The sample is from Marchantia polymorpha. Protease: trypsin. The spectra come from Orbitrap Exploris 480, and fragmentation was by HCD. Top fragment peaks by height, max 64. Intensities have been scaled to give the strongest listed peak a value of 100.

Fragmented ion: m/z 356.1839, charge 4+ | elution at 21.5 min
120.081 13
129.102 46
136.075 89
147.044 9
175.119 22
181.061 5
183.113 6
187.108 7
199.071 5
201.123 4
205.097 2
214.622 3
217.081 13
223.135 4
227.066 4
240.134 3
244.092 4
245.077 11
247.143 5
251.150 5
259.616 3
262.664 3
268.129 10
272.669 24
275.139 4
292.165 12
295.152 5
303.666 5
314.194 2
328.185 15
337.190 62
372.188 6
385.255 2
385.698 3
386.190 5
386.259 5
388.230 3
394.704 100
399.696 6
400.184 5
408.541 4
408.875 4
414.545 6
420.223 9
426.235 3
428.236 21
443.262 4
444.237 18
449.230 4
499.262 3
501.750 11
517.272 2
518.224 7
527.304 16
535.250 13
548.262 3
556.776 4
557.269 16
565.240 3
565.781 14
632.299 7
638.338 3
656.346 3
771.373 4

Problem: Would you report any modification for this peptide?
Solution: No modification to report.

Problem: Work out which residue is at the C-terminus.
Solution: Arginine, symbol R.

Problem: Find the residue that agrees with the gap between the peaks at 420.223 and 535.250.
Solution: Taking the difference yields 115.027, in agreement with aspartate (D), residue mass 115.027.

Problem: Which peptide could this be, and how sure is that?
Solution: YKQDVDEVNRR, 0.99

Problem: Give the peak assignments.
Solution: y1 175.119, y3++ 223.135, y4++ 272.669, y5++ 337.190, y6++ 394.704, y7++ 444.237, y8++ 501.750, y9++ 565.781, b2 292.165, b3 420.223, b4 535.250, b4++ 268.129, y2-NH3 314.194, y3-NH3 428.236, y3-NH3++ 214.622, y4-NH3 527.304, y5-NH3 656.346, y5-H2O++ 328.185, y6-NH3 771.373, y6-H2O++ 385.698, y6-NH3++ 386.190, y9-H2O++ 556.776, y9-NH3++ 557.269, b2-NH3 275.139, b4-NH3 518.224, b4-NH3++ 259.616, int DE-CO 217.081, int DE-H2O 227.066, int QD 244.092, int DE 245.077, int KQD 372.188, int EVNR 499.262, imm. Y 136.075